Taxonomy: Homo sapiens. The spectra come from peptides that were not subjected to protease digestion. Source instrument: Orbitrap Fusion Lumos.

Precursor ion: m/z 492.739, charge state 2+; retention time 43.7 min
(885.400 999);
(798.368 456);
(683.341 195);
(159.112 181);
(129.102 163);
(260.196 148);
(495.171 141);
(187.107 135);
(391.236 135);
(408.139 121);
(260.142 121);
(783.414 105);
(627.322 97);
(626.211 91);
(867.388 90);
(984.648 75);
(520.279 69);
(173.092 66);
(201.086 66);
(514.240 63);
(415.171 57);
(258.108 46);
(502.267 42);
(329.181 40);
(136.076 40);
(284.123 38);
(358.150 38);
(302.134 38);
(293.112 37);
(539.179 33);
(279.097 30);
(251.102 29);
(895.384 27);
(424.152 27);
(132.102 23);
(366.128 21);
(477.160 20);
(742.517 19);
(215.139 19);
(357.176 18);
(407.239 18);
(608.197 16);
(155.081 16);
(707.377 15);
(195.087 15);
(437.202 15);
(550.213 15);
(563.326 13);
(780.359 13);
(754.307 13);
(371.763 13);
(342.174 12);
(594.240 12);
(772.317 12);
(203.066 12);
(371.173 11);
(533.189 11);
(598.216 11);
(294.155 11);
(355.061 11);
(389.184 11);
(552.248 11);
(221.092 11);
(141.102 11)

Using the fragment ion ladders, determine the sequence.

Precursor m/z 492.739, charge 2+, neutral mass 983.463 Da.

In the y series, reading runs from the C-terminus and begins at water plus a proton (19.018):
y1 132.102: +113.084 = L/I
y2 260.196: +128.094 = K
y3 391.236: +131.040 = M
y4 520.279: +129.043 = E
y5 683.341: +163.062 = Y
y6 798.368: +115.027 = D
y7 885.400: +87.032 = S
MH+ - last y ion: 99.07 = V

Reading the b ions from the N-terminus, with a proton (1.007) as the start:
b2 187.107: +186.100 = a gap consistent with S + V
b3 302.134: +115.027 = D
b5 594.240: +292.106 = a gap consistent with E + Y
MH+ minus water minus the last b ion: 372.22 = a stretch that the mass alone does not identify

The matched sequence, VSDYEMKL, has a theoretical mass of 983.463 Da. Telling L from I takes more than these masses.

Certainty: almost certain, 99%
Marked peaks: 132.102 [y1]; 136.076 [imm. Y]; 159.112 [a2]; 187.107 [b2]; 203.066 [internal SD]; 251.102 [internal DY-CO]; 260.142 [internal MK]; 260.196 [y2]; 279.097 [internal DY]; 284.123 [b3-H2O]; 293.112 [internal YE]; 302.134 [b3]; 342.174 [y5^2+]; 366.128 [internal SDY]; 371.173 [internal EMK-H2O]; 389.184 [internal EMK]; 391.236 [y3]; 408.139 [internal DYE]; 424.152 [internal YEM]; 495.171 [internal SDYE]; 502.267 [y4-H2O]; 520.279 [y4]; 539.179 [internal DYEM]; 552.248 [internal YEMK]; 594.240 [b5]; 683.341 [y5]; 780.359 [y6-H2O]; 798.368 [y6]; 867.388 [y7-H2O]; 885.400 [y7]